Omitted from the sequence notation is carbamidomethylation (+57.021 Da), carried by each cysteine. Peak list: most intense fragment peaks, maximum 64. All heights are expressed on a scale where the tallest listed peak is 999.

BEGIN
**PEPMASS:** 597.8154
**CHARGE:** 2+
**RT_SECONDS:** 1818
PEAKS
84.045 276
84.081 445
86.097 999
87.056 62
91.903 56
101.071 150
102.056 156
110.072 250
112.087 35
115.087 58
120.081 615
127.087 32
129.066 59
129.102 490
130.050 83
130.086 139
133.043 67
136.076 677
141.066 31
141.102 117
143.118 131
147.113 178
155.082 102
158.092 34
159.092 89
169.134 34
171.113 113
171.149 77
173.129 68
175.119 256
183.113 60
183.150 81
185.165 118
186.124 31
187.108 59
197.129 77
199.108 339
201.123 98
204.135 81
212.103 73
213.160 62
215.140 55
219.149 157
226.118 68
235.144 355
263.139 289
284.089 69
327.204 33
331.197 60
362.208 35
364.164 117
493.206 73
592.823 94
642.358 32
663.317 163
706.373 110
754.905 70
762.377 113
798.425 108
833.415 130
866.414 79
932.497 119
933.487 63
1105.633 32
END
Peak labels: 147.11 -> y1, 204.14 -> y2, 364.16 -> y3, 493.21 -> y4, 663.32 -> y6, 762.38 -> y7, 833.42 -> y8, 932.50 -> y9, 263.14 -> b2, 362.21 -> b3, 129.10 -> y1-H2O, 130.09 -> y1-NH3, 186.12 -> y2-H2O, 187.11 -> y2-NH3, 235.14 -> a2, 327.20 -> int VAVG, 84.05 -> Imm-E-H2O, 84.08 -> Imm-K-NH3, 86.10 -> Imm-L/I, 102.06 -> Imm-E, 133.04 -> Imm-C(cam), 136.08 -> Imm-Y
Proposed sequence: YVVAVGLECGK [0.99]
Elemental formula: C53H87N13O16S | Theoretical neutral mass: 1193.6114 Da | Error: +4.0 ppm | Share of listed intensity explained: 54% | Bond coverage: 8 of 10 | Protein: Elongator complex protein 2 (ELP2, Q6IA86) | Residues: 738-748

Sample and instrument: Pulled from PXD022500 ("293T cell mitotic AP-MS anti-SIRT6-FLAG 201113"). The biological source of the sample is Homo sapiens. Recorded for this sample: strain: HEK293T; material: cells; treatment: paclitaxel (mitotic arrest); time: mitosis; medium: DMEM with 10% fetal bovine serum; extract: anti-FLAG immunoprecipitation, in-gel digest. Digested with trypsin. The measurements used Q Exactive HF as the mass spectrometer and HCD for fragmentation.